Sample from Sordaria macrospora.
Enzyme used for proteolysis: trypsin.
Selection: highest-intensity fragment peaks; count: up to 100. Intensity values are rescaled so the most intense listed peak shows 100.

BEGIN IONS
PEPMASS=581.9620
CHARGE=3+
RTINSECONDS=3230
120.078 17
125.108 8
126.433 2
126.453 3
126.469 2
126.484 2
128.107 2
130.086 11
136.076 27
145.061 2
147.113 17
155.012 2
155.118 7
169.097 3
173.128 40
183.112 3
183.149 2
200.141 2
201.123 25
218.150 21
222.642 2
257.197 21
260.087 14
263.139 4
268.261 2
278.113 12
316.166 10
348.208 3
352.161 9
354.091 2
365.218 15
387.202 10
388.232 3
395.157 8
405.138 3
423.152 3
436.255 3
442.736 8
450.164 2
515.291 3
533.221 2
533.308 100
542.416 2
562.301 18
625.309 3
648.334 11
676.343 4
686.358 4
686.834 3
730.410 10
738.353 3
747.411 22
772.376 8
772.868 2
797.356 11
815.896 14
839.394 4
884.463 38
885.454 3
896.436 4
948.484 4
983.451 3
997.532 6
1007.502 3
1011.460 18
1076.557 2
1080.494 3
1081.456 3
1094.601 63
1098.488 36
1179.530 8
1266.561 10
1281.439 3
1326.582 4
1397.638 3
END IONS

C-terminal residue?
K, that is, lysine.

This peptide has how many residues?
Residues: 16.

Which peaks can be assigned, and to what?
* 130.086 = y1-NH3
* 136.076 = Y immonium
* 145.061 = int(SG)
* 147.113 = y1
* 169.097 = int(PA)
* 173.128 = a2
* 183.112 = y3^2
* 200.141 = y2-H2O
* 201.123 = b2
* 218.150 = y2
* 260.087 = int(SGD)
* 278.113 = int(YN)
* 316.166 = int(PAF)
* 352.161 = int(HVD)
* 365.218 = y3
* 387.202 = int(PAFA)
* 423.152 = int(SGDY)
* 436.255 = y4
* 442.736 = y8^2
* 450.164 = int(GDYN)
* 533.308 = y5
* 562.301 = int(PLHVD)
* 648.334 = y6
* 686.358 = y12^2
* 772.376 = y14^2
* 815.896 = y15^2
* 884.463 = y8
* 1094.601 = y10

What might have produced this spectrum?
LSGDYNPLHVDPAFAK
Confidence: 99%
Not ruled out: -

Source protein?
Peroxisomal hydratase-dehydrogenase-epimerase (SMACR_09269, A0A8S8ZHD1), residues 800 to 815.

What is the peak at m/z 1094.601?
The ion at m/z 1094.601 is y10, corresponding to the last 10 residues (PLHVDPAFAK), charge 1+.

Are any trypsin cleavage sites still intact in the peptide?
Zero missed sites.